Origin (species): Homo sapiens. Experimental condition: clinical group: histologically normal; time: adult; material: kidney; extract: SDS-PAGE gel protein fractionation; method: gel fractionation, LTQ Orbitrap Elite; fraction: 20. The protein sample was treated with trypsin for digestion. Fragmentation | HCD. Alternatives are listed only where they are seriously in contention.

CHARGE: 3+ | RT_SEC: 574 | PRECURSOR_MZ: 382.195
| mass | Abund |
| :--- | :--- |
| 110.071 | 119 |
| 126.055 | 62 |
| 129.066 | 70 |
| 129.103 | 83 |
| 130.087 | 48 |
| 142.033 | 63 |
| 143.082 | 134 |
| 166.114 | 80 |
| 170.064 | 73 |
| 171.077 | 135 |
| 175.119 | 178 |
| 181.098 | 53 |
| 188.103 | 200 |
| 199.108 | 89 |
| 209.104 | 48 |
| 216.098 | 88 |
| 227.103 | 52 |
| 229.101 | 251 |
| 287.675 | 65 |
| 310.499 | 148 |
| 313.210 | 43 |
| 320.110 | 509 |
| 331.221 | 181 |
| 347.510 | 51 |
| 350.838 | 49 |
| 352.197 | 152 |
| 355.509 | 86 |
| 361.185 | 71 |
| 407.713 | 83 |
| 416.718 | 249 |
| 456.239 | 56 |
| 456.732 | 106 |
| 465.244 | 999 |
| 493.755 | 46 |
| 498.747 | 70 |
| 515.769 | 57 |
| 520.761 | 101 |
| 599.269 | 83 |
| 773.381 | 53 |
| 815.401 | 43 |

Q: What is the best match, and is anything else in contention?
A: NTPEEKDRR
Estimated confidence: 99%

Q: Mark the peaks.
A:
166.114 → y2 2+
175.119 → y1
181.098 → int. TP-H2O
188.103 → a2
199.108 → int. TP
216.098 → b2
227.103 → int. PE
287.675 → y4 2+
310.499 → y7 3+
313.210 → y2-H2O
331.221 → y2
352.197 → y5 2+
407.713 → y6-H2O 2+
416.718 → y6 2+
456.239 → y7-H2O 2+
456.732 → y7-NH3 2+
465.244 → y7 2+
515.769 → y8 2+
599.269 → int. PEEKD
815.401 → y6-NH3